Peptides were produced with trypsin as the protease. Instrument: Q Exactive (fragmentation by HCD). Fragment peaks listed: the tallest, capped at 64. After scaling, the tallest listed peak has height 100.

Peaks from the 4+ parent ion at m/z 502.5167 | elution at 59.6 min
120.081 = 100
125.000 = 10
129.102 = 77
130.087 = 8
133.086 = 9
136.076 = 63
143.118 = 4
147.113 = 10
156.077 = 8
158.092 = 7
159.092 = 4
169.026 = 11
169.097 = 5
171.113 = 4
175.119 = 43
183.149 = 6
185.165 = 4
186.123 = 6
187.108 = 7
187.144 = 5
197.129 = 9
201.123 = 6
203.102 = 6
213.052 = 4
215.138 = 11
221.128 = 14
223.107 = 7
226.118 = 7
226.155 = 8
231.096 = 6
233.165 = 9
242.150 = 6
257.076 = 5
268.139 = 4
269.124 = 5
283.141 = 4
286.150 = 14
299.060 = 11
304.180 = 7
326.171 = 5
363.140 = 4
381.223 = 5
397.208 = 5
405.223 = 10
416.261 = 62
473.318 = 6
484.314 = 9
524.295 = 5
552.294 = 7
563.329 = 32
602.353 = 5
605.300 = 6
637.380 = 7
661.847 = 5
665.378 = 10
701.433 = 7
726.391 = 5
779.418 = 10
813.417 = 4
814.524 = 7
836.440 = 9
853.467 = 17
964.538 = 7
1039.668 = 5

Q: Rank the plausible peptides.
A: TFRFINGKTESYFLQR, probability 99%

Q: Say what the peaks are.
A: 175.119 (y(1)+); 416.261 (y(3)+); 563.329 (y(4)+); 726.391 (y(5)+); 813.417 (y(6)+); 405.223 (b(3)+); 552.294 (b(4)+); 665.378 (b(5)+); 779.418 (b(6)+); 836.440 (b(7)+); 964.538 (b(8)+); 158.092 (y(1)-NH3+); 286.150 (y(2)-NH3+); 268.139 (b(4)-NH3++); 524.295 (b(9)-H2O++); 221.128 (a(2)+); 637.380 (a(5)+); 186.123 (internal-GK); 203.102 (internal-TE-CO); 231.096 (internal-TE); 242.150 (internal-LQ); 120.081 (Imm-F); 136.076 (Imm-Y)

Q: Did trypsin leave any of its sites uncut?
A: 2 missed, following R3 and K8.

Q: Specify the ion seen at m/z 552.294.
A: The peak at m/z 552.294 is the ion b(4)+, which here means the first 4 residues (TFRF), charge 1+.

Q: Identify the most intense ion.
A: m/z 120.081 represents Imm-F, namely the immonium ion of phenylalanine.